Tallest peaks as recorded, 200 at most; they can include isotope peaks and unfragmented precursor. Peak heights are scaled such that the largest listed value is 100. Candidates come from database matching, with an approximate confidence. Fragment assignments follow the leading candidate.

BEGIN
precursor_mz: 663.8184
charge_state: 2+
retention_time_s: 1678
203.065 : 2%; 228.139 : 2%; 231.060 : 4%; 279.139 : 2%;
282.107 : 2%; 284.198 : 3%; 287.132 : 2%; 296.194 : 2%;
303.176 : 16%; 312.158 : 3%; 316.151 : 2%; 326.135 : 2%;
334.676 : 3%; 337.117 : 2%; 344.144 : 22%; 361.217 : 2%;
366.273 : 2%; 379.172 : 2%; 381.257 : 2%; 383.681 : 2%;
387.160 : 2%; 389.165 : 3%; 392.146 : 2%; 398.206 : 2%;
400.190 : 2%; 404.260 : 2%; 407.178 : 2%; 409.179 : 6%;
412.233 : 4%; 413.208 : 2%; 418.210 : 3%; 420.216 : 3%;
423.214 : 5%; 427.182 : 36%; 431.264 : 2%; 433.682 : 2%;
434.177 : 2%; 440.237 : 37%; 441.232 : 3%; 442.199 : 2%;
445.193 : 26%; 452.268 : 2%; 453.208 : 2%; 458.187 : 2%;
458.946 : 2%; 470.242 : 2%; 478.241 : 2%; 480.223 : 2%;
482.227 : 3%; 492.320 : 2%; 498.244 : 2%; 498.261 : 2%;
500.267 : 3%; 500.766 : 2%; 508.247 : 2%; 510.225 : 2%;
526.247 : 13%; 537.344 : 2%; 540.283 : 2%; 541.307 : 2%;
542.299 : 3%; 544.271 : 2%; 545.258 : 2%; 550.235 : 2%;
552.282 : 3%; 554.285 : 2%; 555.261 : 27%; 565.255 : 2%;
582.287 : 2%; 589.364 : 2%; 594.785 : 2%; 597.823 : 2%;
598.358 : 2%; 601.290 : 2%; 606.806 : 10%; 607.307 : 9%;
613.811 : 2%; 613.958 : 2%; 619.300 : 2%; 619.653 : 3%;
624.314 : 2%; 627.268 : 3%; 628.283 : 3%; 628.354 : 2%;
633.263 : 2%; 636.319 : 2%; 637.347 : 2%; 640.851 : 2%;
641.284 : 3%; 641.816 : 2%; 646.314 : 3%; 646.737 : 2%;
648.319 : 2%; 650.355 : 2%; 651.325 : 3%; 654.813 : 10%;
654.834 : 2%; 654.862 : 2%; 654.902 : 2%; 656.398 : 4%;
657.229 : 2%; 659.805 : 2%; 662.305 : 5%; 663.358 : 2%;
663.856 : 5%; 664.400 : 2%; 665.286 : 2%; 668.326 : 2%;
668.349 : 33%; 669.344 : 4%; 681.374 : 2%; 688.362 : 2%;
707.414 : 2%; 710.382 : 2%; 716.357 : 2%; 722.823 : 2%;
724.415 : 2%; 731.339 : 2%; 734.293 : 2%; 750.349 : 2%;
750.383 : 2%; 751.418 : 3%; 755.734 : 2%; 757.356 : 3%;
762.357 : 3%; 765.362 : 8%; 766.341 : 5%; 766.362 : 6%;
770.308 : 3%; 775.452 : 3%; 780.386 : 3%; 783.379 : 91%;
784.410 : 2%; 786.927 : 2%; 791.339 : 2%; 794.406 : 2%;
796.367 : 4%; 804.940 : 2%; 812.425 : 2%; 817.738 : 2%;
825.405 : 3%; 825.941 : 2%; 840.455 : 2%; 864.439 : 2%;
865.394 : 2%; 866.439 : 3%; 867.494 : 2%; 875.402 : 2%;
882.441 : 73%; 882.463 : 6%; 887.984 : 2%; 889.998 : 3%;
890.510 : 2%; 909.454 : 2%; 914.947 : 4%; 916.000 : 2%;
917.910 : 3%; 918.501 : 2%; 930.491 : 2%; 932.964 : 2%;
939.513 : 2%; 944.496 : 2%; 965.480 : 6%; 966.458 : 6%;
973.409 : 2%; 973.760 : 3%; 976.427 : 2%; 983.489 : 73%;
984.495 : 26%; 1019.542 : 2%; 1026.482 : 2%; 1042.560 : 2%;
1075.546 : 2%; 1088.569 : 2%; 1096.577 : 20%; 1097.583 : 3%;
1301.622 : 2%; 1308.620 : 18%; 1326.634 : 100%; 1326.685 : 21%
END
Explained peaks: 303.176 y2 +QR; 440.237 y3 +H; 555.261 y4 +D; 668.349 y5 +L; 334.676 y5(2+); 783.379 y6 +D; 882.441 y7 +V; 983.489 y8 +T; 1096.577 y9 +L; 231.060 b2 +DD; 344.144 b3 +L; 445.193 b4 +T; 423.214 y3-17; 651.325 y5-17; 765.362 y6-18; 766.341 y6-17; 383.681 y6-17(2+); 864.439 y7-18; 965.480 y8-18; 966.458 y8-17; 540.283 y9-17(2+); 326.135 b3-18; 427.182 b4-18; 526.247 b5-18; 641.284 b6-18; 203.065 a2; 316.151 a3; 654.813 precursor-18(2+); 1326.634 precursor; 766.362 y6-18 M+1; 984.495 y8 M+1; 1097.583 y9 M+1
Plausible peptides:
* DDLTVDLDHQR: 99%
Formula: C54H87N17O22
Theoretical neutral mass: 1325.6212 Da
Mass error: +0.8 ppm
Matched intensity: 64%
Bonds covered: 8 of 10
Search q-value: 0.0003
Source protein: Myosin-10 (Myh10, Q61879)
Protein's organism: Mus musculus
Termini: one end was not made by the enzyme
Stretches of unproven order: Q10-R11

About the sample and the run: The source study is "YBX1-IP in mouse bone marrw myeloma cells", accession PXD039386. Derived from Mus musculus. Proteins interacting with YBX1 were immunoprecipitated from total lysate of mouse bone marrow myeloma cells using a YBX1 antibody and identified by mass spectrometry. Peptides were produced with trypsin as the protease. MS2 spectra: CID, acquired on Q Exactive HF.